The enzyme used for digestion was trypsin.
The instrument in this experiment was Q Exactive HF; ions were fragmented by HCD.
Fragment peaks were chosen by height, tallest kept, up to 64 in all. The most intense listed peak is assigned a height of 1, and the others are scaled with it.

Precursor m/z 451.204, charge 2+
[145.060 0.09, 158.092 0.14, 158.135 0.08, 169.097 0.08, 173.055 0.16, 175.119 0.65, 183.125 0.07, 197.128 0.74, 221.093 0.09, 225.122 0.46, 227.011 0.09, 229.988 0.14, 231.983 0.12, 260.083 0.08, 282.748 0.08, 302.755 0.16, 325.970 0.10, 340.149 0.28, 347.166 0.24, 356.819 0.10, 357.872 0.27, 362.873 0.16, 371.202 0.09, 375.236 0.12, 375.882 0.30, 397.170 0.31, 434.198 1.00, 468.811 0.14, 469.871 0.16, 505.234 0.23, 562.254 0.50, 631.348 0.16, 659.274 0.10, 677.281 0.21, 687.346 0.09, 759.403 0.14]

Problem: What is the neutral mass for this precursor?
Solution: By the relation M = (m/z − 1.00728) × 2, M is 900.393 Da.

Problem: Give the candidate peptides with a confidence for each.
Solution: [-17.0265]-QLDGASGDR
P(correct): 99%

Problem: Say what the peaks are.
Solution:
175.119 y1+ +R
347.166 y3+ +GD
434.198 y4+ +S
505.234 y5+ +A
562.254 y6+ +G
677.281 y7+ +D
225.122 b2+ +[-17.0265]-QL
340.149 b3+ +D
397.170 b4+ +G
158.092 y1-NH3+
659.274 y7-H2O+
197.128 a2+
145.060 int SG
173.055 int DG

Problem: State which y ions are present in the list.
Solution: y1, y3, y4, y5, y6 and y7.